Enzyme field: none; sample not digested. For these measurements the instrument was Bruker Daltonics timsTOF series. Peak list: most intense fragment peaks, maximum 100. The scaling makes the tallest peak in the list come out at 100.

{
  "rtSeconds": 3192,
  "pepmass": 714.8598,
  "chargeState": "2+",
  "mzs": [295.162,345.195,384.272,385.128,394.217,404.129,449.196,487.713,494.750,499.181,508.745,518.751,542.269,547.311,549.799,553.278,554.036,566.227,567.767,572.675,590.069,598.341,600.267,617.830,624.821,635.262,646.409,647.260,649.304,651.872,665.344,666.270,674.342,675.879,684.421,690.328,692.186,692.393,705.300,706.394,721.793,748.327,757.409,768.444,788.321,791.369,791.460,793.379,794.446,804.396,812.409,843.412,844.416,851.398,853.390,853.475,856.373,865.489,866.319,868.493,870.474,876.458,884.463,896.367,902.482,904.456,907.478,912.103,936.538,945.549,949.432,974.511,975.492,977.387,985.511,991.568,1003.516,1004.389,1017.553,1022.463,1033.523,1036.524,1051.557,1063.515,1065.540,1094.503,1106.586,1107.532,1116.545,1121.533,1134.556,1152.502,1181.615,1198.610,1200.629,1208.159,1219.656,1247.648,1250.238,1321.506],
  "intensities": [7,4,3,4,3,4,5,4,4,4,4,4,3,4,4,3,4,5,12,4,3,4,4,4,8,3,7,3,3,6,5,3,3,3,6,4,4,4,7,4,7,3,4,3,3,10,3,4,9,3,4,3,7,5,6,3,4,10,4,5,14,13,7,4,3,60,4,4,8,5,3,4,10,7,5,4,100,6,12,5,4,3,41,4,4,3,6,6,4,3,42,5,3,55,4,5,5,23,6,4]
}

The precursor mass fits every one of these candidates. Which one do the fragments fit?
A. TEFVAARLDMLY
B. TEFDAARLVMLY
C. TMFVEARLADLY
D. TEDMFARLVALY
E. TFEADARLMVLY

Candidate B. The b and y ions that match come to 7 for A, 13 for B, 4 for C, 7 for D and 11 for E.

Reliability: 99%
What each peak is: y2 = 295.162; b10++ = 567.767; b6 = 635.262; b7 = 791.369; y6 = 794.446; y7 = 865.489; a8 = 876.458; b8 = 904.456; y8 = 936.538; b9-H2O = 985.511; b9 = 1003.516; y9-H2O = 1033.523; y9 = 1051.557; b10-H2O = 1116.545; b10 = 1134.556; y10-NH3 = 1181.615; y10 = 1198.610; a11 = 1219.656; b11 = 1247.648